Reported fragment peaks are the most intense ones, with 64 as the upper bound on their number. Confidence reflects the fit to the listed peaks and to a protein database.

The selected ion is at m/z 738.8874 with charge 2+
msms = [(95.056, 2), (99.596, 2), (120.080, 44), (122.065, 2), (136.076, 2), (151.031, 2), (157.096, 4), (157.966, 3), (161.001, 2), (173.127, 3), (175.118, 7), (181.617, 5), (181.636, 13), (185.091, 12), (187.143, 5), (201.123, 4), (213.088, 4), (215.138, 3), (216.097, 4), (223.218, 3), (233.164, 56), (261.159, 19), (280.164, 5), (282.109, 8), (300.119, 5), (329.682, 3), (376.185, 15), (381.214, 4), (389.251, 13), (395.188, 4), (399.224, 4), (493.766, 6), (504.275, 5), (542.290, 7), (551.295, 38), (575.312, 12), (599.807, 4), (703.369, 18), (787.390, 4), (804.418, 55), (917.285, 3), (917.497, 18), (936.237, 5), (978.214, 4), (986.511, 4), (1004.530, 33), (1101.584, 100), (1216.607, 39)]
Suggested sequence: FLDPSLTQADLTR - confident
Modifications: none | Mass error: -1.2 ppm | Explained intensity: 89% | Backbone bonds with an ion: 10 of 12 | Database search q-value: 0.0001 | Residues whose order the peaks leave open: F1-L2, L11-T12
Peaks accounted for:
ion	m/z
Imm-F	120.080
PS-CO internal	157.096
SL-CO internal	173.127
y1	175.118
PS internal	185.091
LT-CO internal	187.143
SL internal	201.123
DP internal	213.088
LT internal	215.138
a2	233.164
b2	261.159
DPS-H2O internal	282.109
DPS internal	300.119
b3	376.185
y3	389.251
PSLT internal	399.224
y9-H2O++	493.766
y4	504.275
y10-H2O++	542.290
y10++	551.295
y5	575.312
y11-H2O++	599.807
y6	703.369
y7-NH3	787.390
y7	804.418
y8	917.497
y9-H2O	986.511
y9	1004.530
y10	1101.584
y11	1216.607

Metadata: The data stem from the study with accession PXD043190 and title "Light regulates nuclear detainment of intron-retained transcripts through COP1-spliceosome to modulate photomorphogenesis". Derived from Arabidopsis thaliana. Conditions of this sample: genotype: DCS1 overexpression (YFP tag); treatment: immunoprecipitation bait DCS1 (YFP tag). Proteolysis was carried out with trypsin. The spectra come from Orbitrap Fusion, and fragmentation was by HCD.